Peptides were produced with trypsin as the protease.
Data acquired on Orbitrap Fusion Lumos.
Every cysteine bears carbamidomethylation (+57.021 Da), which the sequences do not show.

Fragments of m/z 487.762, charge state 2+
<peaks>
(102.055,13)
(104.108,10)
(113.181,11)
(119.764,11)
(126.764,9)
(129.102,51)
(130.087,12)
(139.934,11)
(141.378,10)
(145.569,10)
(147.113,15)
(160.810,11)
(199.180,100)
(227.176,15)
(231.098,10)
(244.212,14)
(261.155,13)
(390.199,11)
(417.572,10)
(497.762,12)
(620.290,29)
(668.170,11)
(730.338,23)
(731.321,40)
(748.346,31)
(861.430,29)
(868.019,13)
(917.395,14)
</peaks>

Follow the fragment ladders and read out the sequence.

The precursor at m/z 487.762, charge 2+, has a neutral mass of 973.509 Da.

Stepping through the y ions from the C-terminus, beginning from water plus a proton (19.018):
y1 147.113: +128.095 = K
y2 261.155: +114.042 = N
y3 390.199: +129.044 = E
y5 620.290: +230.091 = tentatively E + T, or M + V, order unknown
y6 748.346: +128.056 = Q
y7 861.430: +113.084 = L/I
Gap from the last y ion to MH+: 113.09 = L/I

Sequence with mass gaps: LLQ[230.091 Da]ENK. L stands for leucine or isoleucine, which have the same mass.

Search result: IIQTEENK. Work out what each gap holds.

Gap 230.091 -> TE (230.090)
Total: 973.508 Da calculated, 973.509 Da from the precursor.

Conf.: near certain, 99%
Annotated peaks: y1 at 147.113, y2 at 261.155, y3 at 390.199, y5 at 620.290, y6 at 748.346, y7 at 861.430, b2 at 227.176, y1-H2O at 129.102, y1-NH3 at 130.087, y6-H2O at 730.338, y6-NH3 at 731.321, a2 at 199.180, internal-TE at 231.098, immonium E at 102.055